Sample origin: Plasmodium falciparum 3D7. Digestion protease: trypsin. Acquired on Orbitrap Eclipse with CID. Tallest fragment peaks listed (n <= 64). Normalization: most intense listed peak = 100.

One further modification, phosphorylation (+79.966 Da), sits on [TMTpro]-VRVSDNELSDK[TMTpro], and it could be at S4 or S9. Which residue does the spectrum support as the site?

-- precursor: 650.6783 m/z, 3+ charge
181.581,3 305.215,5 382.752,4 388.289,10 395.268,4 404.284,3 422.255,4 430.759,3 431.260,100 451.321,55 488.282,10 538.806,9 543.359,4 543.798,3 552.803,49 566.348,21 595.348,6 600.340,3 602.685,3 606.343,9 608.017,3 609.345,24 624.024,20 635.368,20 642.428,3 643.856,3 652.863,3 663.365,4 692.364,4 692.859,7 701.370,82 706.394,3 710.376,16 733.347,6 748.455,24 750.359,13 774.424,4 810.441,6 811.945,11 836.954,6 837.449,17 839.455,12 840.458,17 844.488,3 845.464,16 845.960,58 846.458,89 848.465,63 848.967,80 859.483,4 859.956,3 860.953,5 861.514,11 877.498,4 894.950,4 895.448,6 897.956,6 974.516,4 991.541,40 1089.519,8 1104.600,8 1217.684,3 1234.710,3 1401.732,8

S9 accounts for b5 2+ at 431.260, b7 2+ at 552.803 and b8 2+ at 609.345, which S4 cannot do. Site = S9; peptide = [TMTpro]-VRVSDNELS[Phospho]DK[TMTpro].

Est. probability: 99%
Fragment annotation: cleaved tag = 305.215 | b1 = 404.284 | b5-H2O 2+ = 422.255 | b5 2+ = 431.260 | y1 = 451.321 | b6 2+ = 488.282 | b2-NH3 = 543.359 | b7-H2O 2+ = 543.798 | b7 2+ = 552.803 | y2 = 566.348 | b8-H2O 2+ = 600.340 | b8 2+ = 609.345 | y3-H3PO4 = 635.368 | b3-NH3 = 642.428 | b9-H3PO4 2+ = 643.856 | b10-H3PO4 2+ = 701.370 | y3 = 733.347 | y4-H3PO4 = 748.455 | b10 2+ = 750.359 | b5-NH3 = 844.488 | b5 = 861.514 | y5-H3PO4 = 877.498 | y6-H3PO4 = 991.541 | y6 = 1089.519 | b7 = 1104.600 | b8 = 1217.684 | b10-H3PO4 = 1401.732